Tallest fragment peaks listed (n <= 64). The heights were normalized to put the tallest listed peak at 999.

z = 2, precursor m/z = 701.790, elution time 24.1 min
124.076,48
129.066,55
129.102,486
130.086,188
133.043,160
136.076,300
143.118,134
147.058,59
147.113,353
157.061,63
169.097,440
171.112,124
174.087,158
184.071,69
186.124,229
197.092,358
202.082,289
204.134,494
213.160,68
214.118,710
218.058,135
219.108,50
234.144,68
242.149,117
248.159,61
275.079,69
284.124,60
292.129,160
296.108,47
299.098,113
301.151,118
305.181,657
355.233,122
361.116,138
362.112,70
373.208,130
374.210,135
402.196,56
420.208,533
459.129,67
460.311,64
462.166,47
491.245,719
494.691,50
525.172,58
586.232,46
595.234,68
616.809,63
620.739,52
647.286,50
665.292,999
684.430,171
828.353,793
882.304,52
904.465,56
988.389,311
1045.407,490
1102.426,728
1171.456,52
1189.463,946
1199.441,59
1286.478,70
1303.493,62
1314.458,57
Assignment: VNSGGC[Carbamidomethyl]YC[Propionamide]ADTGK
Match confidence: good
Close rivals: n/a
Modifications: carbamidomethylation on C6 and propionamide on C8; Formula: C55H87N17O22S2; Share of listed intensity explained: 81%; Backbone bonds with an ion: 12 of 12; Protein: Heavy metal-binding protein HIP (MEDL_16666, A0A8S3R300); Neutral mass: 1401.565 Da; Stretches of unproven order: none
Explained peaks: y1-H2O at 129.102, y1-NH3 at 130.086, imm C(cam) at 133.043, imm Y at 136.076, y1 at 147.113, int. NS-CO at 174.087, int. NS-H2O at 184.071, a2 at 186.124, b2-NH3 at 197.092, int. NS at 202.082, y2 at 204.134, b2 at 214.118, int. GC[Carbamidomethyl] at 218.058, int. GGC[Carbamidomethyl] at 275.079, b3-NH3 at 284.124, b3 at 301.151, y3 at 305.181, int. C[Propionamide]AD at 361.116, int. SGGC[Carbamidomethyl] at 362.112, y4-H2O at 402.196, y4 at 420.208, int. C[Propionamide]ADT at 462.166, y5 at 491.245, y8 2+ at 494.691, y11-H2O 2+ at 586.232, y11 2+ at 595.234, y6-H2O at 647.286, y6 at 665.292, y7 at 828.353, y8 at 988.389, y9 at 1045.407, y10 at 1102.426, y11-H2O at 1171.456, y11 at 1189.463, b11 at 1199.441, y12-NH3 at 1286.478, y12 at 1303.493

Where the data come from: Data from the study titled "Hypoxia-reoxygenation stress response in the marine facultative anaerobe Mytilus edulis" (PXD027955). Species sampled: Mytilus edulis. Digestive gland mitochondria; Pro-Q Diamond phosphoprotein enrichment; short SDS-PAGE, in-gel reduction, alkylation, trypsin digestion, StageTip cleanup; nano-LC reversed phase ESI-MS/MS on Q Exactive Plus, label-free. Proteolytic enzyme: trypsin.